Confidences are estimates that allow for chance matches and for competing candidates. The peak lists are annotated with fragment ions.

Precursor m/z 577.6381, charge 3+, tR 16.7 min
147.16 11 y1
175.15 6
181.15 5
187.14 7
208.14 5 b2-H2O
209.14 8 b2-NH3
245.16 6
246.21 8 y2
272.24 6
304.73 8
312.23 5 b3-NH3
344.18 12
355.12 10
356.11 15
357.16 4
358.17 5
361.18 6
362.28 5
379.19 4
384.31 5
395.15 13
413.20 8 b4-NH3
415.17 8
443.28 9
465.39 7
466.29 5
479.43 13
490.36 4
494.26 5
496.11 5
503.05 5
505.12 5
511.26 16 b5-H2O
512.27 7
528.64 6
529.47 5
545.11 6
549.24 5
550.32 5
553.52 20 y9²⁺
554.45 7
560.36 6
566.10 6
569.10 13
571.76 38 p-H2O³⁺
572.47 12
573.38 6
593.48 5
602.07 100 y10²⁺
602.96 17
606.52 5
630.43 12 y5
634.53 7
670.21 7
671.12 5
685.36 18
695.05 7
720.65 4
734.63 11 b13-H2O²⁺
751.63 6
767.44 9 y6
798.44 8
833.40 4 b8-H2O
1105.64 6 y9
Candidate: QPCTVPPQLHQQQVK, high, 99%
PTMs: none
Monoisotopic mass: 1729.8934 Da
Backbone bonds with an ion: 6 of 14
Taxon: Mus musculus
Precursor neutral mass: 1729.892 Da
Residues whose order the peaks leave open: Q1-V5, P7-L9

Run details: Taxon: Mus musculus. Recorded for this sample: material: pancreatic cancer cells; genotype: wild type (parental); extract: cell surface biotinylation enrichment. Protease for the digest: trypsin. Instrument: Orbitrap Fusion Lumos, HCD. Fragment masses are of low resolution, good to about 0.5 m/z.